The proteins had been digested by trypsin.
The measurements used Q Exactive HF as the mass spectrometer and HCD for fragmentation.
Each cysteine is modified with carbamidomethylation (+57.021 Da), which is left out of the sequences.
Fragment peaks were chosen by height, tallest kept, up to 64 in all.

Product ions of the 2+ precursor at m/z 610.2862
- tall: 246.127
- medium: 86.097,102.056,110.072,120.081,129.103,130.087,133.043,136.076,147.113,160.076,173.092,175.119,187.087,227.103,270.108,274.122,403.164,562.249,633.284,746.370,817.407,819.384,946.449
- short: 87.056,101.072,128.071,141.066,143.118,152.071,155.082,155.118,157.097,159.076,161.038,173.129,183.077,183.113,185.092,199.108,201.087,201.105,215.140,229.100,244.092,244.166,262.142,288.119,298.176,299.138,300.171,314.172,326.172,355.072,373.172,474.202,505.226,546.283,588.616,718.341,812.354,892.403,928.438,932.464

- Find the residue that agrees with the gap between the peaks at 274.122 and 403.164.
  The gap is 129.042, which matches glutamate (E), residue mass 129.043.

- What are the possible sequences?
  CIEALAGNEDK, 99%

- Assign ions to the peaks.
  86.097 [L/I immonium]; 87.056 [N immonium]; 102.056 [E immonium]; 129.103 [y1-18]; 130.087 [y1-17]; 133.043 [a1]; 147.113 [y1]; 173.092 [internal EA-28]; 183.077 [internal EA-18]; 201.087 [internal EA]; 244.092 [internal NE]; 246.127 [a2]; 262.142 [y2]; 274.122 [b2]; 314.172 [internal IEA]; 373.172 [y3-18]; 403.164 [b3]; 474.202 [b4]; 505.226 [y4]; 562.249 [y5]; 633.284 [y6]; 746.370 [y7]; 817.407 [y8]; 928.438 [y9-18]; 946.449 [y9]

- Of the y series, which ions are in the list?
  y1, y2, y4, y5, y6, y7, y8 and y9.